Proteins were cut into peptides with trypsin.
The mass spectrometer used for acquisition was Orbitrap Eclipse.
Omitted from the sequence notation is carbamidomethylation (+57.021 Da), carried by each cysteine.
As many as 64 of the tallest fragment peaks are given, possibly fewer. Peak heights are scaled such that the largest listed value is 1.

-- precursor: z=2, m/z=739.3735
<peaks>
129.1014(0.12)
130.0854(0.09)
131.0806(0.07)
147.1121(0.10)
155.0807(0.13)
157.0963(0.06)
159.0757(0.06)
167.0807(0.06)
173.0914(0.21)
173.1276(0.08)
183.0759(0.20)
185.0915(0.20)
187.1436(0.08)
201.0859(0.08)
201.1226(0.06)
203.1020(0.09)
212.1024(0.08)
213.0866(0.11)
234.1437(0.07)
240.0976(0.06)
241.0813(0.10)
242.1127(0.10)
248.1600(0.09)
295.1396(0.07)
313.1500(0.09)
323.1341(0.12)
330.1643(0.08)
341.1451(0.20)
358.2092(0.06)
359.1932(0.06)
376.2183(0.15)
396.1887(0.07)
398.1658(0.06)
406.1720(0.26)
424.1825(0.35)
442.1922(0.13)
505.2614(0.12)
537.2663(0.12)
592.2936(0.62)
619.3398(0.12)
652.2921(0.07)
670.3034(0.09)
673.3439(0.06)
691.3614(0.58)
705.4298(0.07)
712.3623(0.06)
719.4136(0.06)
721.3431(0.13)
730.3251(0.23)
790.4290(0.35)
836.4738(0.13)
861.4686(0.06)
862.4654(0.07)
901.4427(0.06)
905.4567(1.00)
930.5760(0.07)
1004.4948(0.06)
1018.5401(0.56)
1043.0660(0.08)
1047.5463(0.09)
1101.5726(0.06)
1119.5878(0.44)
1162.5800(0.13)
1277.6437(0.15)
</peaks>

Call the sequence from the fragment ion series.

At charge 2+, a precursor m/z of 739.3735 gives a neutral mass of 1476.732 Da.

y series from the C-terminal end, starting value H2O + H+ (19.018):
y1 147.1121: +128.0943 = K
y2 248.1600: +101.0479 = T
y3 376.2183: +128.0583 = Q
y4 505.2614: +129.0431 = E
y5 592.2936: +87.0322 = S
y6 691.3614: +99.0678 = V
y7 790.4290: +99.0676 = V
y8 905.4567: +115.0277 = D
y9 1018.5401: +113.0834 = L/I
y10 1119.5878: +101.0477 = T
How far from the last y ion to MH+? 358.15 = a gap that this step does not resolve

Partial sequence: (358.15 Da)TLDVVSEQTK. Leu and Ile weigh the same, so both are written L.

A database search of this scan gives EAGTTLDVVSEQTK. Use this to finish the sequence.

358.15 = EAGT (calculated 358.149)
Total: 1476.731 Da calculated, 1476.732 Da from the precursor.

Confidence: 0.99
Fragment assignments: 129.1014 [y1-H2O] | 130.0854 [y1-NH3] | 131.0806 [internal-GT-CO] | 147.1121 [y1] | 159.0757 [internal-GT] | 173.0914 [a2] | 183.0759 [b2-H2O] | 185.0915 [internal-TT-H2O] | 201.0859 [b2] | 203.1020 [internal-TT] | 240.0976 [b3-H2O] | 248.1600 [y2] | 330.1643 [internal-TLD] | 341.1451 [b4-H2O] | 358.2092 [y3-H2O] | 359.1932 [y3-NH3] | 376.2183 [y3] | 442.1922 [b5-H2O] | 505.2614 [y4] | 592.2936 [y5] | 670.3034 [b7-H2O] | 673.3439 [y6-H2O] | 691.3614 [y6] | 790.4290 [y7] | 905.4567 [y8] | 1018.5401 [y9] | 1101.5726 [y10-H2O] | 1119.5878 [y10]